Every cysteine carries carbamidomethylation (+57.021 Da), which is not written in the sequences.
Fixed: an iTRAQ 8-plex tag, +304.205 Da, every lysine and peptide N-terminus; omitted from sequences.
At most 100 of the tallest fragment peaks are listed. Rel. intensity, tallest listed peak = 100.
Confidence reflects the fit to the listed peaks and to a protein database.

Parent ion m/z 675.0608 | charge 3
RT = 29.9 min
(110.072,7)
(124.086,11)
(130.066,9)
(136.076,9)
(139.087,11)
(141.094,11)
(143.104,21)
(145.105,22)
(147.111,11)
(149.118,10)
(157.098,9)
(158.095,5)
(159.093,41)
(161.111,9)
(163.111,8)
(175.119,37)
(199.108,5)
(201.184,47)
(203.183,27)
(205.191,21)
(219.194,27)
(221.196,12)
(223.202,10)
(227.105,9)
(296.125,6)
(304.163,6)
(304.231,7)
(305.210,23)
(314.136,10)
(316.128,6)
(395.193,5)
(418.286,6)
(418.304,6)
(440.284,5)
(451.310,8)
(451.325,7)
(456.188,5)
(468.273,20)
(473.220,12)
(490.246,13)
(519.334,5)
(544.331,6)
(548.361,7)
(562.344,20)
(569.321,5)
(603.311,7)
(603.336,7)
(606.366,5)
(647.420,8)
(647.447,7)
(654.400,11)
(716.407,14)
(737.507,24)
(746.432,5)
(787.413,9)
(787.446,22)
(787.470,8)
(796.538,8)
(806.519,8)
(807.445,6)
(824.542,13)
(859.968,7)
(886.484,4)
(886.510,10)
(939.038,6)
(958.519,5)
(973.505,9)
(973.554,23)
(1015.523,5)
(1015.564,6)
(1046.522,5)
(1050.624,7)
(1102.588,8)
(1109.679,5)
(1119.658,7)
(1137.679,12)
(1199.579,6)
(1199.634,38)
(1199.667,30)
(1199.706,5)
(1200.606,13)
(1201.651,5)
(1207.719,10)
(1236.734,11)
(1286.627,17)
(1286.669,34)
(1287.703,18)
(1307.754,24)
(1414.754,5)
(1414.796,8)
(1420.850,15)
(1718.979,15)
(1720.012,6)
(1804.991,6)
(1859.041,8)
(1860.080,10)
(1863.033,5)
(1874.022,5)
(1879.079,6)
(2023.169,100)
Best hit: KSPESVALIWER - 0.99
Monoisotopic mass: 2022.1723 Da; Mass error: -5.8 ppm; Intensity explained: 45%; Bond coverage: 11 of 11; Species: Felis catus; Order not fixed by the main ion series: none
Peak identities:
158.095,y1-NH3
159.093,imm(W)
175.119,y1
296.125,int SPE-H2O
304.163,y2
305.210,cleaved tag
314.136,int SPE
473.220,y3-NH3
490.246,y3
603.336,y4
654.400,b7++
716.407,y5
737.507,b1
787.446,y6
796.538,a2
806.519,b2-H2O
824.542,b2
886.510,y7
973.554,y8
1050.624,b4
1102.588,y9
1109.679,a5
1119.658,b5-H2O
1137.679,b5
1199.634,y10
1236.734,b6
1286.669,y11
1307.754,b7
1420.850,b8
1720.012,b10
2023.169,parent

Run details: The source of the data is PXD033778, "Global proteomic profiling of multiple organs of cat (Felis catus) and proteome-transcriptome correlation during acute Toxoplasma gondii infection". Sample: Felis catus. Experimental condition: time: 7 days post-infection. Proteolysis was carried out with trypsin. Data acquired on TripleTOF 5600.